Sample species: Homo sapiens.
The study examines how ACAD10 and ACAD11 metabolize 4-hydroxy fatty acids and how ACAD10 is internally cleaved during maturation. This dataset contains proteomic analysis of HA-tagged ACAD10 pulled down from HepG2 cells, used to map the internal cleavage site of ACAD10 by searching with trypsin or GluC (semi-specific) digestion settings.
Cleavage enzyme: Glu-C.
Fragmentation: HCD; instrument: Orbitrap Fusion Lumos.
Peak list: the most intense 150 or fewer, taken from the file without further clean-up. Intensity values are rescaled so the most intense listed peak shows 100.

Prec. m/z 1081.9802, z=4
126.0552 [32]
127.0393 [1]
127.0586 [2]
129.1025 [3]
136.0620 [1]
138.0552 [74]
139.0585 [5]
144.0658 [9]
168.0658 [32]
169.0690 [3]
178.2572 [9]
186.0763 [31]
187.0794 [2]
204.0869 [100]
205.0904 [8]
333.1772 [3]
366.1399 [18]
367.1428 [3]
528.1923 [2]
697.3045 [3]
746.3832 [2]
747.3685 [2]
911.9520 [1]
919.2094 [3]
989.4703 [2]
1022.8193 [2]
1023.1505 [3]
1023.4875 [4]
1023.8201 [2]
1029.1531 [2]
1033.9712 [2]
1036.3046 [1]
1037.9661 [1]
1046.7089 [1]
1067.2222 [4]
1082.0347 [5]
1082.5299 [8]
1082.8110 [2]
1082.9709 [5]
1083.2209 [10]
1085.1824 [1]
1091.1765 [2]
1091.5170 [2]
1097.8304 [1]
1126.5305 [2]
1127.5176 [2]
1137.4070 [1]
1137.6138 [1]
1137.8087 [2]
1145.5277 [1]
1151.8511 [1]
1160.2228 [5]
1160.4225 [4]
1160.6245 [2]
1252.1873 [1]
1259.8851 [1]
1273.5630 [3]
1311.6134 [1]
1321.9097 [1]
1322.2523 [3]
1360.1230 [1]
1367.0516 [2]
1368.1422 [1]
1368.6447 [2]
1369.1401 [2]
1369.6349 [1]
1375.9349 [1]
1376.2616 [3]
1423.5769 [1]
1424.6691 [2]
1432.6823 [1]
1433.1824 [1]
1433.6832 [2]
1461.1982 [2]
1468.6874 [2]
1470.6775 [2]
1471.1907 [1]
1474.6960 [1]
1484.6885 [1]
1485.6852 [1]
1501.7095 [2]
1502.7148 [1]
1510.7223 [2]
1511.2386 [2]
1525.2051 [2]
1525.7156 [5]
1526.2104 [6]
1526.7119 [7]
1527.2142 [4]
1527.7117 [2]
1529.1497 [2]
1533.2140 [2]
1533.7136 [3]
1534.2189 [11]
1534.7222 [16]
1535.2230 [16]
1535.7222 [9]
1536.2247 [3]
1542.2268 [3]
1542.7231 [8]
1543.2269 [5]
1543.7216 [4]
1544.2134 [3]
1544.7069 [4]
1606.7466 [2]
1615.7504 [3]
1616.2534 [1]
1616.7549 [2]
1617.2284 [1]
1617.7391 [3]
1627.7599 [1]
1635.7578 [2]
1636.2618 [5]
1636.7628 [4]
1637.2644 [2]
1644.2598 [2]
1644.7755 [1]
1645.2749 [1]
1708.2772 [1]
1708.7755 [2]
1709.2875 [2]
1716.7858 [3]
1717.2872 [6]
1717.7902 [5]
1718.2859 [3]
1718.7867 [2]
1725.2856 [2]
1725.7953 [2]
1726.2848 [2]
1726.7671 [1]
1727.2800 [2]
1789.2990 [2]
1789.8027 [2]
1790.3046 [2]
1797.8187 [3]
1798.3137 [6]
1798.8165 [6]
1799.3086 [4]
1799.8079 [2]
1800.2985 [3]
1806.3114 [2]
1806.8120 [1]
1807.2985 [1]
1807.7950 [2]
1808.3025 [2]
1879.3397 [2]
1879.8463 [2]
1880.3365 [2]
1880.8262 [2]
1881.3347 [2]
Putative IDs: no confident match